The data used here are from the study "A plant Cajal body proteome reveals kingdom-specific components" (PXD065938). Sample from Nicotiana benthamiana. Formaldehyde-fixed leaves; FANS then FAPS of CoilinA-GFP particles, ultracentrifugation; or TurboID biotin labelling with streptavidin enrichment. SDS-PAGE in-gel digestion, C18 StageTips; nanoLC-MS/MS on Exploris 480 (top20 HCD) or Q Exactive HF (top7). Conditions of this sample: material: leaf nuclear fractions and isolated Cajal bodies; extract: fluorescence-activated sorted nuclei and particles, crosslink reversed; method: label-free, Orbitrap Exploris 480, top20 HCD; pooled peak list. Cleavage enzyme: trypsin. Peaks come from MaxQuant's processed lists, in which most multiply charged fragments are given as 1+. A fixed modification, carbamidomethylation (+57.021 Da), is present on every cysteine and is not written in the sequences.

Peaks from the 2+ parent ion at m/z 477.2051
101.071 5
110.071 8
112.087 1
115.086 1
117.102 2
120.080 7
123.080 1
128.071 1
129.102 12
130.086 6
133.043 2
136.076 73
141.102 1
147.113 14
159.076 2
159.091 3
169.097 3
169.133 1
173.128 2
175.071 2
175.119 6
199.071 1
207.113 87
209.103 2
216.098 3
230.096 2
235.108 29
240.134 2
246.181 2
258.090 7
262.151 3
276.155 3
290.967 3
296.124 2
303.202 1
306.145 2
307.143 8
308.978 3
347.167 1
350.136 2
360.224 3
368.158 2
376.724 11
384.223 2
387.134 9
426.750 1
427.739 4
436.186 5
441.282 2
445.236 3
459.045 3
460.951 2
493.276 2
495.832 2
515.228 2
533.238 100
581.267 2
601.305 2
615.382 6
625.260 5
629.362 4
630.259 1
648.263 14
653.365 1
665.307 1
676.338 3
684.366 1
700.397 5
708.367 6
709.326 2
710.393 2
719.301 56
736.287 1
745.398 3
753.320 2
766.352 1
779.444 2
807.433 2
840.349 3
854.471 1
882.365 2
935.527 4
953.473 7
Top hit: AYADPCEK
Assignment confidence: 0.99
Calculated monoisotopic mass: 952.3960 Da | Error: -0.4 ppm | Explained intensity: 71% | Backbone bonds with an ion: 7 of 7 | Residues the ladder does not order: none
Annotated peaks: 533.24 (y4) | 207.11 (a2) | 136.08 (imm. Y) | 719.30 (y6) | 235.11 (b2) | 147.11 (y1) | 648.26 (y5) | 129.10 (y1-H2O) | 387.13 (internal PCE) | 258.09 (internal PC) | 130.09 (y1-NH3) | 436.19 (y3) | 276.16 (y2) | 882.37 (y7) | 230.10 (internal PC-CO) | 515.23 (y4-H2O) | 350.14 (internal YAD) | 133.04 (imm. C(cam)) | 306.15 (b3) | 630.26 (y5-H2O)